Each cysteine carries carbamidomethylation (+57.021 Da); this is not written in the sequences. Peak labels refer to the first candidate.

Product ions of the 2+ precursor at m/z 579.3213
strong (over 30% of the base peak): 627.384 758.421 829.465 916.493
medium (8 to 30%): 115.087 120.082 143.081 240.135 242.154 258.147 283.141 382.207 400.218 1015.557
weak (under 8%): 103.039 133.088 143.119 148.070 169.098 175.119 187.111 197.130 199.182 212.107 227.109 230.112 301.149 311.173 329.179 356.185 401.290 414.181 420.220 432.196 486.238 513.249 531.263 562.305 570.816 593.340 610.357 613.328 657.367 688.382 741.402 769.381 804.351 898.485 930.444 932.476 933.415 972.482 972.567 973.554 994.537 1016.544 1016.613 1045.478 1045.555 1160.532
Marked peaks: a2+ 115.087 | b2+ 143.081 | y1+ 175.119 | int. AVS-H2O 240.135 | b3+ 242.154 | int. AVS 258.147 | b4-H2O+ 311.173 | b4+ 329.179 | b5-H2O+ 382.207 | b5+ 400.218 | y3+ 401.290 | b6-H2O+ 513.249 | b6+ 531.263 | precursor-NH3++ 570.816 | y5-NH3+ 610.357 | y5+ 627.384 | y6-NH3+ 741.402 | y6+ 758.421 | y7+ 829.465 | y8-H2O+ 898.485 | y8+ 916.493 | y9+ 1015.557
Top candidate: AAVSAMPELLR
Certainty: firm
Elemental formula: C50H88N14O15S
Calculated mass: 1156.6274 Da
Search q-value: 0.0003
Taxon: Cicer arietinum
Measured neutral mass: 1156.628 Da

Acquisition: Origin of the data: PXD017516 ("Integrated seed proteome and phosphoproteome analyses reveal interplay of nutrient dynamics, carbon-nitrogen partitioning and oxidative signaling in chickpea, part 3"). The specimen is from Cicer arietinum. Phenol extraction with methanolic ammonium acetate precipitation, TFE-based in-solution trypsin digestion, TiO2 phosphopeptide enrichment; LC-MS/MS on TripleTOF 6600. The peptides result from digestion with trypsin. Which instrument? TripleTOF 6600.